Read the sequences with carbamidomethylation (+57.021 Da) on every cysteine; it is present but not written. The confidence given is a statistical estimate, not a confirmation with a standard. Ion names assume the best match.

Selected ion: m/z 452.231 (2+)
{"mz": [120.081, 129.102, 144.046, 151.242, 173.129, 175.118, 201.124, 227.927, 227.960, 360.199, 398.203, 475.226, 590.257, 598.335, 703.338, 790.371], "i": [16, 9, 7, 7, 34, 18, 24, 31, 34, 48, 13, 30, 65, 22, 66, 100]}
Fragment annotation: 175.118 = y1 +R | 360.199 = y3 +QG | 475.226 = y4 +D | 590.257 = y5 +D | 703.338 = y6 +I | 790.371 = y7 +S | 201.124 = b2 +LS | 173.129 = a2
Peptide call: LSIDDQGR
Assignment confidence: 50%
Could also be: LSLDDQGR, 50%
Observed mass: 902.447 Da

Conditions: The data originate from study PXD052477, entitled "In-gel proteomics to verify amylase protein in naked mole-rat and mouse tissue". Species in the dataset: Mus musculus and Heterocephalus glaber. Sample conditions: extract: in-gel tryptic digest. Digestion: trypsin. Spectra from Orbitrap Exploris 480, fragmentation method HCD.